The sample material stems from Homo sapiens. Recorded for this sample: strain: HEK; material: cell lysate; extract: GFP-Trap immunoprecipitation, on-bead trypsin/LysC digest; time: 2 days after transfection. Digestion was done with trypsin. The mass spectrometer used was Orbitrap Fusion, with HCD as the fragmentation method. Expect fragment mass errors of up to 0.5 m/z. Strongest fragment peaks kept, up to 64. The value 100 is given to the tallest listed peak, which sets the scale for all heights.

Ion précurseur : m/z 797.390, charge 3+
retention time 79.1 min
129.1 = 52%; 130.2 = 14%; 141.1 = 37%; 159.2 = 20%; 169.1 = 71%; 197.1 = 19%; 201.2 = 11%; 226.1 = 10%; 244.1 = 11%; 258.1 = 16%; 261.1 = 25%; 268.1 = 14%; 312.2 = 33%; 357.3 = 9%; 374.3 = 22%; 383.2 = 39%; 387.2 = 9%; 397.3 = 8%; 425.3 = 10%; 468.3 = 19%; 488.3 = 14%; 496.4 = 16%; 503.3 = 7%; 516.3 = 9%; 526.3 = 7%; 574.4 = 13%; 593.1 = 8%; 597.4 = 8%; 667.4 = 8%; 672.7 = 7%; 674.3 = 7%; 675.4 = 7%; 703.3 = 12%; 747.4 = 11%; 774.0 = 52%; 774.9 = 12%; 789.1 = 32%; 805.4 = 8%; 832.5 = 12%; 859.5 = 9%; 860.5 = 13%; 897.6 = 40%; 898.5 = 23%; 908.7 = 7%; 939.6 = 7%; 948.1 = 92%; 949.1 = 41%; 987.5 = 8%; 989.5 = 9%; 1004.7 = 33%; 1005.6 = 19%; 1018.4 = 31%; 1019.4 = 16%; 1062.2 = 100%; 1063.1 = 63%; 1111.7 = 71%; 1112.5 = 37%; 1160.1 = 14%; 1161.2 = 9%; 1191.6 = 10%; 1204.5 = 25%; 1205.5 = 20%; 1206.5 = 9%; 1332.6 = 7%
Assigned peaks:
261.1,y2 +NK
374.3,y3 +L
503.3,y4 +E
574.4,y5 +A
703.3,y6 +E
832.5,y7 +E
1018.4,y9 +GE
1204.5,y10 +W
1332.6,y11 +K
805.4,y13^2 +FE
897.6,y15^2 +GQ
948.1,y16^2 +T
1004.7,y17^2 +I
1062.2,y18^2 +D
1111.7,y19^2 +V
1160.1,y20^2 +P
774.0,y20^3
169.1,b2 +AP
268.1,b3 +V
383.2,b4 +D
496.4,b5 +I
597.4,b6 +T
129.1,y1-H2O
244.1,y2-NH3
141.1,a2
468.3,a5
159.2,immonium W
1019.4,y9 M+1
1205.5,y10 M+1
Hits:
1. APVDITGQFEKWGEEEAELNK, probability 99%
Calculated mass: 2389.1438 Da; Backbone bonds with an ion: 16 of 20; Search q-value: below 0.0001; Protein match: Cysteine--tRNA ligase, cytoplasmic (CARS1, P49589); Measured neutral mass: 2389.148 Da; Order not fixed by the main ion series: G7-Q8, F9-E10, G13-E14, N20-K21